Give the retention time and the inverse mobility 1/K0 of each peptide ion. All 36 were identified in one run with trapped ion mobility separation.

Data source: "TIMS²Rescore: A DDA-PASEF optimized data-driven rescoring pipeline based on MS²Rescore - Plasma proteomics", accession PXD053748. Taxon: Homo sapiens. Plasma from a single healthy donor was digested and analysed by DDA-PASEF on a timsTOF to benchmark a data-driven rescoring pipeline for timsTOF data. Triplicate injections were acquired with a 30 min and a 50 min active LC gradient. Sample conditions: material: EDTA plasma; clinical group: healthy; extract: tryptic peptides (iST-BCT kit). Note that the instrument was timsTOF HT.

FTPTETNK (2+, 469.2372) RT 9.5 min; 1/K0 = 0.797
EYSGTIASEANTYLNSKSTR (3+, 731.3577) RT 43.5 min; 1/K0 = 0.950
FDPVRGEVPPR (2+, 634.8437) RT 29.1 min; 1/K0 = 0.938
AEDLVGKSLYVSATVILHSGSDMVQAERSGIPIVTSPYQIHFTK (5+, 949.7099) RT 51.8 min; 1/K0 = 1.184
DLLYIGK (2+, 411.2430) RT 45.4 min; 1/K0 = 0.777
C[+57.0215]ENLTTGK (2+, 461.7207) RT 7.6 min; 1/K0 = 0.815
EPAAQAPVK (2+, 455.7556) RT 10.9 min; 1/K0 = 0.793
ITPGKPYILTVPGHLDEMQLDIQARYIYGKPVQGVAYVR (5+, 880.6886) RT 50.9 min; 1/K0 = 1.122
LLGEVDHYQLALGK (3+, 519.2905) RT 47.3 min; 1/K0 = 0.813
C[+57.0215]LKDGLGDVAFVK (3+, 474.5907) RT 37.0 min; 1/K0 = 0.828
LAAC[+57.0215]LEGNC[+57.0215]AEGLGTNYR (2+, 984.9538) RT 43.0 min; 1/K0 = 1.138
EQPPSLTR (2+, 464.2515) RT 16.7 min; 1/K0 = 0.820
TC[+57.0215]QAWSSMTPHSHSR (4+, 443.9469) RT 19.5 min; 1/K0 = 0.756
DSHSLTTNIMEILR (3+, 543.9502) RT 51.5 min; 1/K0 = 0.821
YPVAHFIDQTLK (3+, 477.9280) RT 46.8 min; 1/K0 = 0.808
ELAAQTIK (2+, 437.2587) RT 17.7 min; 1/K0 = 0.828
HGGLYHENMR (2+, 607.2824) RT 8.6 min; 1/K0 = 0.909
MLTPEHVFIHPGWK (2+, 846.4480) RT 46.9 min; 1/K0 = 1.120
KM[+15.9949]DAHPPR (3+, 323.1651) RT 5.0 min; 1/K0 = 0.682
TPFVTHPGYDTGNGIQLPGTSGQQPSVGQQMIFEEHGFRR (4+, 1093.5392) RT 48.9 min; 1/K0 = 1.186
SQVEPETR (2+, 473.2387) RT 7.0 min; 1/K0 = 0.812
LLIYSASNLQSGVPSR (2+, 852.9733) RT 46.7 min; 1/K0 = 1.105
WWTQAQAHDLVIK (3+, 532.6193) RT 47.0 min; 1/K0 = 0.854
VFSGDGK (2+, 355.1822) RT 6.8 min; 1/K0 = 0.720
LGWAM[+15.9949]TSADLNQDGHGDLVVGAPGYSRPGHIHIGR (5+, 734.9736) RT 46.7 min; 1/K0 = 1.026
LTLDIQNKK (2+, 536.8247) RT 26.3 min; 1/K0 = 0.899
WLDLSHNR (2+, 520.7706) RT 30.8 min; 1/K0 = 0.871
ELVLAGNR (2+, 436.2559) RT 24.3 min; 1/K0 = 0.792
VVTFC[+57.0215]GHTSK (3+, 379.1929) RT 13.4 min; 1/K0 = 0.743
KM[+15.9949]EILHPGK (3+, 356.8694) RT 8.1 min; 1/K0 = 0.712
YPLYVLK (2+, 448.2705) RT 46.2 min; 1/K0 = 0.835
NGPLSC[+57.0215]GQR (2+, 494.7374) RT 9.9 min; 1/K0 = 0.809
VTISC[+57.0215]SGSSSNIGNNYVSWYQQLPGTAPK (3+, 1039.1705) RT 50.5 min; 1/K0 = 1.087
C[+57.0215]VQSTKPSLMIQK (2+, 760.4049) RT 27.3 min; 1/K0 = 1.035
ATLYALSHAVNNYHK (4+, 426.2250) RT 36.6 min; 1/K0 = 0.749
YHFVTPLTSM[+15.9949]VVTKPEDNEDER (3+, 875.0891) RT 45.7 min; 1/K0 = 1.017